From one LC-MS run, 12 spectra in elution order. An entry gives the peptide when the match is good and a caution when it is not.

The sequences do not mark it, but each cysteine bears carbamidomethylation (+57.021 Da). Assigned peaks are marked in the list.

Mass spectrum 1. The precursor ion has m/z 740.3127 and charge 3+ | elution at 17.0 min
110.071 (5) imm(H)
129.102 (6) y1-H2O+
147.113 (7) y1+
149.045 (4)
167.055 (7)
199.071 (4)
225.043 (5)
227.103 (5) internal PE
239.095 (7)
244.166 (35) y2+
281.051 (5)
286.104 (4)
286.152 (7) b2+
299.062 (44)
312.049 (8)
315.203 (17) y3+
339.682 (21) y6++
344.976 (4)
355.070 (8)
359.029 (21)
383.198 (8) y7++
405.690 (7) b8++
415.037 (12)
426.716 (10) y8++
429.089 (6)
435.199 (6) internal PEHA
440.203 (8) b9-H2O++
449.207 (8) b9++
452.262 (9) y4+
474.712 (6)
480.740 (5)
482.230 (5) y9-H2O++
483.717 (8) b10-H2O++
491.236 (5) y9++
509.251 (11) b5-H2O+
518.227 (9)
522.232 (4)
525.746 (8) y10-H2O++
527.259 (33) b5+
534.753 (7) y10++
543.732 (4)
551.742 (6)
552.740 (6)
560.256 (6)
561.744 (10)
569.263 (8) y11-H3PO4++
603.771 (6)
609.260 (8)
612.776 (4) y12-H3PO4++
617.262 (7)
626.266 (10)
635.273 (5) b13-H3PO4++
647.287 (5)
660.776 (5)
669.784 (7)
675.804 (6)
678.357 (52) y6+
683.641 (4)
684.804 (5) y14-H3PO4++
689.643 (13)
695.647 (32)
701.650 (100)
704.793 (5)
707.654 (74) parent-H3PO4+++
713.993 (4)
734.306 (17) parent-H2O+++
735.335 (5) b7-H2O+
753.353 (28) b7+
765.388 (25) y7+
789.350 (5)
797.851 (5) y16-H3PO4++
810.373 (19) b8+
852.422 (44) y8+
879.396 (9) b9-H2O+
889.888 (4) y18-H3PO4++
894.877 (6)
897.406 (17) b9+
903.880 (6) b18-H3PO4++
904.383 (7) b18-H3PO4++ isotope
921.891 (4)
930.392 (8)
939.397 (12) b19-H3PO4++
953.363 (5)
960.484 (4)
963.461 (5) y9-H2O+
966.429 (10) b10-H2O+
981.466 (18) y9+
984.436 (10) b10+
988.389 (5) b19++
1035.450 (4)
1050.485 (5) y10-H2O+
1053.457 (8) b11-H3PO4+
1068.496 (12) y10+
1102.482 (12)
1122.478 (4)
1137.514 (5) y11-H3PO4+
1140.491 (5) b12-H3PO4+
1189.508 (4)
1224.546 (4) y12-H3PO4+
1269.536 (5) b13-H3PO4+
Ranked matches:
1. ERGPSPEGSSS(ph)SESSPEHAPK - medium, 65%
2. ERGPSPEGSSSS(ph)ESSPEHAPK - very low, 30%

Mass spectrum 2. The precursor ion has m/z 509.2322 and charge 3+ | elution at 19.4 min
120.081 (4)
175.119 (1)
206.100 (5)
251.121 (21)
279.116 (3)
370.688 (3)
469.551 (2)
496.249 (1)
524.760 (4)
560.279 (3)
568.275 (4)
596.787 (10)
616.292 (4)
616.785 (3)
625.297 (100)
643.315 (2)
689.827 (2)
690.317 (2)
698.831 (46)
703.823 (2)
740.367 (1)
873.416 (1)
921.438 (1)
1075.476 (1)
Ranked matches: unknown

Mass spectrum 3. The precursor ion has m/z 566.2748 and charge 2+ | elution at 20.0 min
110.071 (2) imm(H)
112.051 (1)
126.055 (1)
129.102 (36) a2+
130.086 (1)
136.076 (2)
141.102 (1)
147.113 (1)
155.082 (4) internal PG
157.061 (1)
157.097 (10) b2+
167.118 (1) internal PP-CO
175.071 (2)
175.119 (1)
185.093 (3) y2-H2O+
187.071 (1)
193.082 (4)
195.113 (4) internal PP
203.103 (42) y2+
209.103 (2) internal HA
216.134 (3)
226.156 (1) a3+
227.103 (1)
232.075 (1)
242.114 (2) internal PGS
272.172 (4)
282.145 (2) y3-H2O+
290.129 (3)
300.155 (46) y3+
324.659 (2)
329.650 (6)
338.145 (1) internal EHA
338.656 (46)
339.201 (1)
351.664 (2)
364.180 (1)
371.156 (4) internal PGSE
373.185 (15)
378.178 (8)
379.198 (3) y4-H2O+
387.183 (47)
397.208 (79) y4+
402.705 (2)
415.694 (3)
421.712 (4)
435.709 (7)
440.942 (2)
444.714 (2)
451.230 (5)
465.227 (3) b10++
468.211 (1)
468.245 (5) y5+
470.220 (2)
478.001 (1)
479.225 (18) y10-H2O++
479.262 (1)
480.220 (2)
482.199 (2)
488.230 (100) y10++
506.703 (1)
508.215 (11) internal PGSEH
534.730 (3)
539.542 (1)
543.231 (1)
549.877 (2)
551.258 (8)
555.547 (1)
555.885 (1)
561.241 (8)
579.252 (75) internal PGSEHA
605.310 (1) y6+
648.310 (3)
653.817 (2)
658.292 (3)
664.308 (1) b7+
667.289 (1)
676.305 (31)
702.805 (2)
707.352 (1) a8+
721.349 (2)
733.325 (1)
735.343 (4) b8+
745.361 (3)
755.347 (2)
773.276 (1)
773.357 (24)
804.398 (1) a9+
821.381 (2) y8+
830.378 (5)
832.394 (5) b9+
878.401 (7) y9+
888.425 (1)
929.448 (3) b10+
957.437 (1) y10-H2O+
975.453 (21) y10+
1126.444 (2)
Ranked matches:
1. GVPGSEHAPPPS - high, 99%
Mods: none

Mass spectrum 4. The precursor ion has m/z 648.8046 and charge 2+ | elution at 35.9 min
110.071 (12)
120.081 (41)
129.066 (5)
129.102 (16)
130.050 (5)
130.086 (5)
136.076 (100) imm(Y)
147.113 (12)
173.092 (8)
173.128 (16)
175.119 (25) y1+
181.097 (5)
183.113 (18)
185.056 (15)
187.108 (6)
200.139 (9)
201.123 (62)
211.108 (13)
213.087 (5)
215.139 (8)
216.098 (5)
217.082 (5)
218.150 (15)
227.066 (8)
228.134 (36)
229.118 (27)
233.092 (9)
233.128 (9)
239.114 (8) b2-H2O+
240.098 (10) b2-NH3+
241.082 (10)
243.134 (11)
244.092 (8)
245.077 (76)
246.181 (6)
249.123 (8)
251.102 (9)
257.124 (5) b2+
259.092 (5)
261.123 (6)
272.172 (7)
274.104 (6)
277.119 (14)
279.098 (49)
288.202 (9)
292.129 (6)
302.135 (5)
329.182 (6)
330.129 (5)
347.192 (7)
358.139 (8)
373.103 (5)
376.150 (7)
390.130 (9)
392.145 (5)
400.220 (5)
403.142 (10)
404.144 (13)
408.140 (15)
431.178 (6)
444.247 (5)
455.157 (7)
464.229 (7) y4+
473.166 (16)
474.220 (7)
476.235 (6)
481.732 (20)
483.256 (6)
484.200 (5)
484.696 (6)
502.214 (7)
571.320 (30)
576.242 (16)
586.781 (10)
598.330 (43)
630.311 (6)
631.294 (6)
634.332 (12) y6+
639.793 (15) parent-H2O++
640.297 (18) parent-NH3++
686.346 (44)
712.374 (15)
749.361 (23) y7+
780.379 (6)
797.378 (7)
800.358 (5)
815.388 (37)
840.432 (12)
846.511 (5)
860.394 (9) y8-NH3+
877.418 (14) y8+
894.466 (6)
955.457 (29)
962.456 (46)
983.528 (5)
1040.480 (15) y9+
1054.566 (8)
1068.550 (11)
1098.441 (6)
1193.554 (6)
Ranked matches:
1. QQYQN(deam)GLMASR - fairly high, 85%
2. something unlisted - very low, 15%
Mods: deamidation on N5

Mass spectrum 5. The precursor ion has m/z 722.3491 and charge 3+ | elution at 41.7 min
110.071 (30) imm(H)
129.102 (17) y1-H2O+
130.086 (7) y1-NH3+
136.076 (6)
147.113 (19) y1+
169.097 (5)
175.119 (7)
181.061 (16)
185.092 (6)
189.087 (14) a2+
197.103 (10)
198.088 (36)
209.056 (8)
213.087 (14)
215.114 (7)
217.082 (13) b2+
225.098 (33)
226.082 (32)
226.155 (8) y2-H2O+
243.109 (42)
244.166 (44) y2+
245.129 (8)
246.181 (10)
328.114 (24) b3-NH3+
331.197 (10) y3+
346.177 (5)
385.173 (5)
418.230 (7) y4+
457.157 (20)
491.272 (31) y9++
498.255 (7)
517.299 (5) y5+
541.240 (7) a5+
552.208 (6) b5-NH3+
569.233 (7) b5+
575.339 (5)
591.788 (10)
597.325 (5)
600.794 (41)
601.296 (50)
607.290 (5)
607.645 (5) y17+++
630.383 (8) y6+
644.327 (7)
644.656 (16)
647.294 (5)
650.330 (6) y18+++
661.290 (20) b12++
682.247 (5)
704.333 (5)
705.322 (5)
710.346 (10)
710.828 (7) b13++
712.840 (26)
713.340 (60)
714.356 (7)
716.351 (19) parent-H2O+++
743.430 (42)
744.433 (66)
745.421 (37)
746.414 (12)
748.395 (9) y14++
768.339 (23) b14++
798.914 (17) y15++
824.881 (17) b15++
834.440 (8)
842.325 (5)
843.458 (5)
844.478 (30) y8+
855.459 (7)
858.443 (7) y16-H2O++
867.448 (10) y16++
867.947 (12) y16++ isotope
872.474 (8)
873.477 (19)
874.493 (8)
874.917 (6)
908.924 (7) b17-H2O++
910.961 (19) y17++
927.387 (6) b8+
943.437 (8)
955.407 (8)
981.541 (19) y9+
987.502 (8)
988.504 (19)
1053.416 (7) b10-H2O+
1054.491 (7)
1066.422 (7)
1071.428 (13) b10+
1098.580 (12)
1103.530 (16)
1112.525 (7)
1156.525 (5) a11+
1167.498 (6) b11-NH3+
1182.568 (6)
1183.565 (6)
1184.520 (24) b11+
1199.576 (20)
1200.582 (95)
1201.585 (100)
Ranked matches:
1. SEQSHTEQSGIHVDLVSSPK - fairly high, 90%
Mods: none

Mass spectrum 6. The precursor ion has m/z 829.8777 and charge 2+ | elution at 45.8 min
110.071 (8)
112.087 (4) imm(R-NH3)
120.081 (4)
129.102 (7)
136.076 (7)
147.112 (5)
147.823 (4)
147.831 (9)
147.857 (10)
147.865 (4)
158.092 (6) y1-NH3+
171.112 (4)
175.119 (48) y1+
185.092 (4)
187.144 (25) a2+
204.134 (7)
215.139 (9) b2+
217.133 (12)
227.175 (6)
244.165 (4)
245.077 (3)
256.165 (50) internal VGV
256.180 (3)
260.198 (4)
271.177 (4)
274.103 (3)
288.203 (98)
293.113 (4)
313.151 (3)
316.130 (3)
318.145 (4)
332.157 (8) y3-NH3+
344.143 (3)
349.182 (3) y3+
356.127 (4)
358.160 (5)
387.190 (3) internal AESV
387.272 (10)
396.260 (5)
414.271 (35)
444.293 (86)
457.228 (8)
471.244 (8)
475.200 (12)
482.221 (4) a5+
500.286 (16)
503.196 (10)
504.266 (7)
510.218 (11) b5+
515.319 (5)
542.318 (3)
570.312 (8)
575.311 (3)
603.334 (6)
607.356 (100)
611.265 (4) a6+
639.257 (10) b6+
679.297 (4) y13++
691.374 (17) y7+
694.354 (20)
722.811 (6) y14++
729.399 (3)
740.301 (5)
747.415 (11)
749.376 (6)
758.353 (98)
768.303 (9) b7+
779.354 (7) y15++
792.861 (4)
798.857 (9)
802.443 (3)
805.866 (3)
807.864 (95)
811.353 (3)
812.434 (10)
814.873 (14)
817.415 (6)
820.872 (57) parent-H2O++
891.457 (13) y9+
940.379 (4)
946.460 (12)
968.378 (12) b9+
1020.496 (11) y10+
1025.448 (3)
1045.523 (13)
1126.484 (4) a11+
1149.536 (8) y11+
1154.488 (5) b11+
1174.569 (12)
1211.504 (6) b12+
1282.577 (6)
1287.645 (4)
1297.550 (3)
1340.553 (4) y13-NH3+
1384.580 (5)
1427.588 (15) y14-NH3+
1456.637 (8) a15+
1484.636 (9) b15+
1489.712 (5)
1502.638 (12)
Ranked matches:
1. TLSGEEEAESVGVSSR plus a sodium ion in place of a proton (+21.982 Da), site not determined - fairly high, 90%

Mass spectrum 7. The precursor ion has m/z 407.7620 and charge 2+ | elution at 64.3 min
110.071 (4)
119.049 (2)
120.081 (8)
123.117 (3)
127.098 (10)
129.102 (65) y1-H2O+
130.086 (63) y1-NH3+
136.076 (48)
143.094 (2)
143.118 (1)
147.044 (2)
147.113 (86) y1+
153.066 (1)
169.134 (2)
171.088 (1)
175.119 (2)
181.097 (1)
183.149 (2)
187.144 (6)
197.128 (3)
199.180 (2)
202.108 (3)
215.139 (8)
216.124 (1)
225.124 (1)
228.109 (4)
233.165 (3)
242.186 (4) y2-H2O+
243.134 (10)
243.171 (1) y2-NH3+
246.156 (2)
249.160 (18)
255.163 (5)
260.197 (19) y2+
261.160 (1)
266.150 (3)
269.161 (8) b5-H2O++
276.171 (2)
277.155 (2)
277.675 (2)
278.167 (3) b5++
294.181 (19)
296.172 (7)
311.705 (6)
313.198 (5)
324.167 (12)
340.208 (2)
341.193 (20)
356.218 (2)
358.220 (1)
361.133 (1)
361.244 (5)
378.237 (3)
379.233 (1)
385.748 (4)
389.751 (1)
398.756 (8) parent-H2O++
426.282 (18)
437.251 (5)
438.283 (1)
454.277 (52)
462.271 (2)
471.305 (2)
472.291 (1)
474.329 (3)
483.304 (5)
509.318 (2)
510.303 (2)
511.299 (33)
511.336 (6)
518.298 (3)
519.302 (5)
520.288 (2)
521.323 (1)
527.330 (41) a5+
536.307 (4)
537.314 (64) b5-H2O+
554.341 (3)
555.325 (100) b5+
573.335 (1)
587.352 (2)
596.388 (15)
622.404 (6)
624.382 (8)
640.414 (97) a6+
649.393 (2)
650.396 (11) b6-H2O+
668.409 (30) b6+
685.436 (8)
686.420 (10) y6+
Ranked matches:
1. KAQVQLK - very low, 20%
2. PSRLTLK - very low, 15%
3. KQVAQLK - very low, 10%
4. KLQQGIK - very low, 10%
5. something unlisted - low, 45%

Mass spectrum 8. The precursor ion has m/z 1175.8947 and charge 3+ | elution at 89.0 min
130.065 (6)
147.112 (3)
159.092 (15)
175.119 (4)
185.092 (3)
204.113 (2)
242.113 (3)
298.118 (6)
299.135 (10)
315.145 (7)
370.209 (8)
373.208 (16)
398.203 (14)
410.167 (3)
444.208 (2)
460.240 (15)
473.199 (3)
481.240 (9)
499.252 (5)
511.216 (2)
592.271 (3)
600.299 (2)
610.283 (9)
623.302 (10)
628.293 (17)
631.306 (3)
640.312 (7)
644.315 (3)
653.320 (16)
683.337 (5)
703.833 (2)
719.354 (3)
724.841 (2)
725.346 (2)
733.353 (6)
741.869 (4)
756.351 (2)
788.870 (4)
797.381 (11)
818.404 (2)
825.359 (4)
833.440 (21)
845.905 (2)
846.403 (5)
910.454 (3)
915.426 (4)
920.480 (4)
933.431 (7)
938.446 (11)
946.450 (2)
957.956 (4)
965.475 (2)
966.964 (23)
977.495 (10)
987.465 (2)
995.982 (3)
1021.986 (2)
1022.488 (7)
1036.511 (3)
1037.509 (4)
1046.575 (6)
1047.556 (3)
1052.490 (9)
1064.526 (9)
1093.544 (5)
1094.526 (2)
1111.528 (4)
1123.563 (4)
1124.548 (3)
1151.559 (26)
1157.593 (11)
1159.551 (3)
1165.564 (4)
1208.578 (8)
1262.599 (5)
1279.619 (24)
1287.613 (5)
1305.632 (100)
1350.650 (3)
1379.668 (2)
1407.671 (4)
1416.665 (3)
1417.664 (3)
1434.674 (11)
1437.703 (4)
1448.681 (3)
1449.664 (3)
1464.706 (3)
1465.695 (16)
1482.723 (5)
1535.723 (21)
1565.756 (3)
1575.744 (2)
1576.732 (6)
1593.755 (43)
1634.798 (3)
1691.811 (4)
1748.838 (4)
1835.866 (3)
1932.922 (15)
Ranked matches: none found

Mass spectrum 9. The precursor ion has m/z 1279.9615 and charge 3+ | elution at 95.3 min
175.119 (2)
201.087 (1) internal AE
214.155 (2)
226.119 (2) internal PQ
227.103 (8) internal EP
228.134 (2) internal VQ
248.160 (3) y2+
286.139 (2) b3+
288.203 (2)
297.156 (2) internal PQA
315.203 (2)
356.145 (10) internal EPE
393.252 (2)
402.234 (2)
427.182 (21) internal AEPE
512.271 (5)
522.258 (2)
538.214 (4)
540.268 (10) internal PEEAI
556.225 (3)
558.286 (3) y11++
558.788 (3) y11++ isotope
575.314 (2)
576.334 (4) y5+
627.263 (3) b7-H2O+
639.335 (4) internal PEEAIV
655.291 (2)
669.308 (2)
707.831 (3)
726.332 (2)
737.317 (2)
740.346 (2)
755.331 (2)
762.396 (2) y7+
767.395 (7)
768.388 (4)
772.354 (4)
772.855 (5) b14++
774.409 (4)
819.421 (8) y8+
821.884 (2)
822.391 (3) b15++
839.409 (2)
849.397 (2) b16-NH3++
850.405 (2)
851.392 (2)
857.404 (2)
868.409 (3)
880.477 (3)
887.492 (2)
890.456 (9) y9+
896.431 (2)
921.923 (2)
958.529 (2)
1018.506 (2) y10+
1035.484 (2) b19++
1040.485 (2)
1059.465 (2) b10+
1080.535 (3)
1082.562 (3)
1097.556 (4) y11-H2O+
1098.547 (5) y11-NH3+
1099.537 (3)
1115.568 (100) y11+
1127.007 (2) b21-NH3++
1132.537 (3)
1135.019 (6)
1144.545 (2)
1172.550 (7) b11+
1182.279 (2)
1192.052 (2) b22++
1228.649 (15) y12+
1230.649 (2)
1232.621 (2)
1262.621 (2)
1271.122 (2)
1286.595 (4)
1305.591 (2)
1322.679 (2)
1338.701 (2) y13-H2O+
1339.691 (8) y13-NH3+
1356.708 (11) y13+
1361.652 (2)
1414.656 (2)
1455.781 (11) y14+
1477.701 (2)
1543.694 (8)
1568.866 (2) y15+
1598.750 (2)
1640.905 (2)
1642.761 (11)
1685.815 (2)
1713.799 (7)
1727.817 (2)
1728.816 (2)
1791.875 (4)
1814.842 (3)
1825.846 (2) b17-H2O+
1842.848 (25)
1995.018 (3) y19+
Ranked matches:
1. DGLGQSSERELTQE(me)VAEPEEAIVQIPQAGGENTITK - fairly high, 85%
2. something unlisted - very low, 15%
Mods: methylation on E14

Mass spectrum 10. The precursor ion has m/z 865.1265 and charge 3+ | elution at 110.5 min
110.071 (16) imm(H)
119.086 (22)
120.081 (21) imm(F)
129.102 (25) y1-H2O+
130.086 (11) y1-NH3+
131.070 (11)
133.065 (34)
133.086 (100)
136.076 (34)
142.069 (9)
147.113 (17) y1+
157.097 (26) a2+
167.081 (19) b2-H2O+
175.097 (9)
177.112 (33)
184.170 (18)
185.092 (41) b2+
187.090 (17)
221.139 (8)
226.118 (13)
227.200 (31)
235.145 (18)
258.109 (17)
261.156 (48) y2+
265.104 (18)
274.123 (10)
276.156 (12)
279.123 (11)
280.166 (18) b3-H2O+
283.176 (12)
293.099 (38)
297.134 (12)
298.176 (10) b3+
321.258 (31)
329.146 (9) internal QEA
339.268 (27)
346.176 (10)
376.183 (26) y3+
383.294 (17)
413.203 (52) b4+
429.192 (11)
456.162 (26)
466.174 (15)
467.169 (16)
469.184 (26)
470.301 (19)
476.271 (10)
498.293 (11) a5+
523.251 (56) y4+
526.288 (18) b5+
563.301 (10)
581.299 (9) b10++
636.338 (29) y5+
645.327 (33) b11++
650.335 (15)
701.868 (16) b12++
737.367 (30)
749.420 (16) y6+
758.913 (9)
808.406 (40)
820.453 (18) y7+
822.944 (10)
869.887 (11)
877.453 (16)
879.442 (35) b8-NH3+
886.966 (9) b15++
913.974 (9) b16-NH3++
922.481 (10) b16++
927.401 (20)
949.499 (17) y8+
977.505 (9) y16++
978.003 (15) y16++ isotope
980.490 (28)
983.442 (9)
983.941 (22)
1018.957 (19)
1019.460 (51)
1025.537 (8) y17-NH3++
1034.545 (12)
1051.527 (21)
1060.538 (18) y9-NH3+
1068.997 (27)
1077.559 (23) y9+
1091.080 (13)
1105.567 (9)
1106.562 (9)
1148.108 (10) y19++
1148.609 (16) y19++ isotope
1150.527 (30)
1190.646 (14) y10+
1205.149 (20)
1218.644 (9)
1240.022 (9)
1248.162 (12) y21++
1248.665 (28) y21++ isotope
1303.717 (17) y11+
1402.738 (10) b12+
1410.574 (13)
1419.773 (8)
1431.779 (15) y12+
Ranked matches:
1. PSLDLLEQQHQLIQEALIFDNK with an M+1 precursor - fairly high, 90%
Mods: none

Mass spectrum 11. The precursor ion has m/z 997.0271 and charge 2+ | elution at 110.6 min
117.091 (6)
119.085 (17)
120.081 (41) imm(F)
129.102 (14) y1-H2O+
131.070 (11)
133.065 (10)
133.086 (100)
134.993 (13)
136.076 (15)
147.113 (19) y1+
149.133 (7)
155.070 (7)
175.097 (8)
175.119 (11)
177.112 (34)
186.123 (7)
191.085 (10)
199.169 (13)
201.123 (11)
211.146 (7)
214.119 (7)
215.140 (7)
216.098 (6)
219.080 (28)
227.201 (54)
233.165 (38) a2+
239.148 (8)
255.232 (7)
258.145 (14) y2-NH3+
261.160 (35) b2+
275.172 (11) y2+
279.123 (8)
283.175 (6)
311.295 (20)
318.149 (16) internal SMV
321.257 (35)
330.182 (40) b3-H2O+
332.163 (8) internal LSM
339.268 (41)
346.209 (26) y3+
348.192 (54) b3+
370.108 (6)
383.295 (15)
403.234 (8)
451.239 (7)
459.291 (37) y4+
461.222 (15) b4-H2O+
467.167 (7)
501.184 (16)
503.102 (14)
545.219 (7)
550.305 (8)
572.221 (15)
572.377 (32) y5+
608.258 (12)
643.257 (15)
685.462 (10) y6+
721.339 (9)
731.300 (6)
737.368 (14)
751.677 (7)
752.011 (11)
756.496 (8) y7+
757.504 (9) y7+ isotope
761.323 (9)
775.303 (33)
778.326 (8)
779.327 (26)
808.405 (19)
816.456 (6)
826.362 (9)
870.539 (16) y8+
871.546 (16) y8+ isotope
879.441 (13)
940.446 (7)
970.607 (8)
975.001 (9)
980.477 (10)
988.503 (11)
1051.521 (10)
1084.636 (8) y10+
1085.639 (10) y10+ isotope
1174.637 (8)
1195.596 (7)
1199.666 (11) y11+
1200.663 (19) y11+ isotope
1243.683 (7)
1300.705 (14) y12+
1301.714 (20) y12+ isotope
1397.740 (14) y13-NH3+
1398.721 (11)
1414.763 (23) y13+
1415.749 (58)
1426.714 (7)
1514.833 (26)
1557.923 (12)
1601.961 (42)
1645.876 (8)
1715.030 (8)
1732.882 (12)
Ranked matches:
1. FLSMVNTDDVNAIILAQK with an M+1 precursor - medium, 65%
2. FLSMVN(deam)TDDVNAIILAQK - very low, 20%

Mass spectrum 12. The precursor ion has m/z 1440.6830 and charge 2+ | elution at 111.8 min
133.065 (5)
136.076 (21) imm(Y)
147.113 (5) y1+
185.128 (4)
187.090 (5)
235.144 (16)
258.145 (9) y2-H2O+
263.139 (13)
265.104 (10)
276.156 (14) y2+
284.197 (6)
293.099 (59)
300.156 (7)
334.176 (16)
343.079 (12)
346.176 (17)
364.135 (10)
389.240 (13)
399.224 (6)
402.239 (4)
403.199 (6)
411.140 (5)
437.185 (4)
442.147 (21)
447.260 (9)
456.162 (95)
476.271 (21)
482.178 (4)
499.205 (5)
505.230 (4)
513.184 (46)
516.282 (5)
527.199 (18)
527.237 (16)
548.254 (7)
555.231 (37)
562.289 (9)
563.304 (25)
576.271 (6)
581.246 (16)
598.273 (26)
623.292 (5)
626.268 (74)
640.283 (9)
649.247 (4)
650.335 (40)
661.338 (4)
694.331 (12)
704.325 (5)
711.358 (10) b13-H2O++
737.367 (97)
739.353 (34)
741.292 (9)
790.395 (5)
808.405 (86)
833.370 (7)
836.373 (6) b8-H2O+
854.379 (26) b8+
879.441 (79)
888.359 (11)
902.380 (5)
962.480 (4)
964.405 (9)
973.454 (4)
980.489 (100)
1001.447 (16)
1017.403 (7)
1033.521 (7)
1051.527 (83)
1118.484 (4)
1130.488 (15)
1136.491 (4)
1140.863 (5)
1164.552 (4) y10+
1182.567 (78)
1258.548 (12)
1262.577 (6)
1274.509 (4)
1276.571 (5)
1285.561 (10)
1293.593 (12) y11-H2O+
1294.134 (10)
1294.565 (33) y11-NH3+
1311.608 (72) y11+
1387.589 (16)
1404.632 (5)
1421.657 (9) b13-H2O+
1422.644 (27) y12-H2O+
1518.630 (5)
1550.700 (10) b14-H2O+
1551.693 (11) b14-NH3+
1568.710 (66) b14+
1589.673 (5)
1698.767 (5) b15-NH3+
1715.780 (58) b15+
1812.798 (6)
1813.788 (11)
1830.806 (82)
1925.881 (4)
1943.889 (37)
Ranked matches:
1. YQSSLSSTEKSQIEFSLCTSKDPEK with an M+1 precursor - low, 40%
2. something unlisted - low, 60%

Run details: Sample from Mus musculus. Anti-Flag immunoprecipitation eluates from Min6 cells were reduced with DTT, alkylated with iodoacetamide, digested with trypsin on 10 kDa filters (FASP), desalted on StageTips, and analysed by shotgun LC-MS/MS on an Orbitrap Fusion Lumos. Experimental condition: strain: Min6; material: pancreatic beta cell line cells; treatment: anti-Flag pull-down; extract: Flag immunoprecipitation eluate. The protease used was trypsin. Instrument used: Orbitrap Fusion Lumos. Fragmentation used: HCD.